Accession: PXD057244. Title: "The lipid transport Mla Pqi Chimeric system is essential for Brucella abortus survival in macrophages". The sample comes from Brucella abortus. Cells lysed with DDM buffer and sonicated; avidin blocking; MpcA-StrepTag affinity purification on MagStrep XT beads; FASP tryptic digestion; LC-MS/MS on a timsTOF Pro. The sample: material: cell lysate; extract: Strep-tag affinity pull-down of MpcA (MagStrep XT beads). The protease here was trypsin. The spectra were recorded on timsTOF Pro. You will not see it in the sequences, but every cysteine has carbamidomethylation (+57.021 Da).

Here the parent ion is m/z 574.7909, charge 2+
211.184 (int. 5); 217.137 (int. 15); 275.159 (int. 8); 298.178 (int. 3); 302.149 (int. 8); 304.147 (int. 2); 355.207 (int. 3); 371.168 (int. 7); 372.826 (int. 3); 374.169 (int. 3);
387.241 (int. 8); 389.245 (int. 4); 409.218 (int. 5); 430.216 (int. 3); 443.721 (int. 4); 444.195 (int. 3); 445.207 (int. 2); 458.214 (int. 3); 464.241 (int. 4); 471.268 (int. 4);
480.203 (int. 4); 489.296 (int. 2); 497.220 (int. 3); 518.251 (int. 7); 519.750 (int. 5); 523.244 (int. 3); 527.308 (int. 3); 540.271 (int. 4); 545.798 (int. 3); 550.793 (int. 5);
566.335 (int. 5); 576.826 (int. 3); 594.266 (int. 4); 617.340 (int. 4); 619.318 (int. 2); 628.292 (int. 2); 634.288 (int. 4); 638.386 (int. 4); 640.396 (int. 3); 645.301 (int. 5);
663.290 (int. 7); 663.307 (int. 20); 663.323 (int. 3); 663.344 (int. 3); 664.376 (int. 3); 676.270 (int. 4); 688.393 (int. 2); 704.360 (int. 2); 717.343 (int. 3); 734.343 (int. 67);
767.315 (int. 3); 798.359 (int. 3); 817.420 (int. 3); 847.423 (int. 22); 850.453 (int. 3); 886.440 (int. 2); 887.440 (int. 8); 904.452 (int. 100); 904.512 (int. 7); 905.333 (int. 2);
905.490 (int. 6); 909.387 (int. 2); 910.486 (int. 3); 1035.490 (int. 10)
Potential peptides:
1. LMGLASNASER - near certain, 99%
Modified residues: none; Calculated mass: 1147.5656 Da; Cleavages seen: 5 of 10; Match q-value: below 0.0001; From protein: Hypothetical Rnk transcriptional regulator (BruAb2_0611, Q578B2); Neutral mass: 1147.567 Da
Ions assigned: 217.14 a2, 302.15 b3, 374.17 y3-17, 443.72 y9-18(2+), 445.21 y4-17, 518.25 y10(2+), 645.30 y6-18, 663.31 y6, 734.34 y7, 847.42 y8, 886.44 y9-18, 904.45 y9, 1035.49 y10